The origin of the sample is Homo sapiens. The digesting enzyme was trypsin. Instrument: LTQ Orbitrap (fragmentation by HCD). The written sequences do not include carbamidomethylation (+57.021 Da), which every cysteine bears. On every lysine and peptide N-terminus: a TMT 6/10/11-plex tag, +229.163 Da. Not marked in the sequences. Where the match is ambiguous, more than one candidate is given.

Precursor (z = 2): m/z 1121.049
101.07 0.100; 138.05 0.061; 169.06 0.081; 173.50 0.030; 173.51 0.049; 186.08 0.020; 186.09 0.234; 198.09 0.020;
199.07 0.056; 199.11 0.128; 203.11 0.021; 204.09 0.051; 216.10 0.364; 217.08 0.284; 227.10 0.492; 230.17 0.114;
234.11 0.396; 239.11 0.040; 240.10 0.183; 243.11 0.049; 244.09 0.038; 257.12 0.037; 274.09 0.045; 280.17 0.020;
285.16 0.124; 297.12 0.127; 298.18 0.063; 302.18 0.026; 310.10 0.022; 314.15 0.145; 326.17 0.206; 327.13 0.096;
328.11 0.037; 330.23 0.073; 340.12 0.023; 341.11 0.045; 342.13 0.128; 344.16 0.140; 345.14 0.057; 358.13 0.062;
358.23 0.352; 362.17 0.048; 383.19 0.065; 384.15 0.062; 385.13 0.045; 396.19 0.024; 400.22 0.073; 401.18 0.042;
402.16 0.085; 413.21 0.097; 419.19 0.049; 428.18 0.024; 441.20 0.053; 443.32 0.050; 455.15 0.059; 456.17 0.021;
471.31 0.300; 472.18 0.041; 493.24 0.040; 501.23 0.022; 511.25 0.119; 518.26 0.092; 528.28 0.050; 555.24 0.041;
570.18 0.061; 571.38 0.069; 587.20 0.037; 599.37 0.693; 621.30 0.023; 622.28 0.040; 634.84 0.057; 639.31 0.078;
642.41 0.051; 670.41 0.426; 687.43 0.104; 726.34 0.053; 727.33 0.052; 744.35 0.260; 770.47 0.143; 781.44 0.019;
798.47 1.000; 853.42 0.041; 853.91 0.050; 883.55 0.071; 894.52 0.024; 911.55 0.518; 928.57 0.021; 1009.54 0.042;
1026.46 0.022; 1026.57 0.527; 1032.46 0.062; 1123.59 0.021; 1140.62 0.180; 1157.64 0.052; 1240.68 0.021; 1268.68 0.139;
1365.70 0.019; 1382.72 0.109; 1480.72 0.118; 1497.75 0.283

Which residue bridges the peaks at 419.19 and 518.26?
gap=99.07; residue=valine (V); residue mass=99.07

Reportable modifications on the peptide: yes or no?
None.

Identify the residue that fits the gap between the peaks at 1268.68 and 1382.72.
Gap: 114.04 | Match: asparagine (N) | Residue mass: 114.04

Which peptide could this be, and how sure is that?
- QLQAQIDNQNDPEVGQQS, 0.99

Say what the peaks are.
798.47	b_5
599.37	b_3
1026.57	b_7
911.55	b_6
227.10	int. PE
670.41	b_4
234.11	y_2
216.10	y_2-18
358.23	b_1
471.31	b_2
217.08	y_2-17
1497.75	b_11
744.35	y_7
186.09	int. GQ
326.17	int. PEV
1140.62	b_8
314.15	int. GQQ
770.47	a_5
344.16	y_3-18
1268.68	b_9
199.11	int. PE-28
342.13	int. DPE
285.16	int. VGQ
511.25	int. PEVGQ
1480.72	b_11-17
230.17	tag ion
1382.72	b_10
101.07	immonium Q
413.21	int. VGQQ
327.13	int. NDP
518.26	y_5
402.16	y_4-17
639.31	int. PEVGQQ
330.23	a_1
883.55	a_6
571.38	a_3
383.19	int. PEVG
358.13	int. DNQ
345.14	y_3-17
726.34	y_7-18
441.20	int. DPEV
727.33	y_7-17
642.41	a_4
443.32	a_2
419.19	y_4
243.11	int. NQ
362.17	y_3
1009.54	b_7-17
401.18	y_4-18
472.18	int. DNQN
257.12	int. QQ
894.52	b_6-17
501.23	y_5-17
456.17	int. NDPE
1240.68	a_9
1123.59	b_8-17
781.44	b_5-17
1365.70	b_10-17

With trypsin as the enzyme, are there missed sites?
The peptide contains none.

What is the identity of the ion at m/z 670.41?
mz=670.41; ion=b_4; description=the first 4 residues (QLQA), charge 1+

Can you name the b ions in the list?
b1, b2, b3, b4, b5, b6, b7, b8, b9, b10 and b11.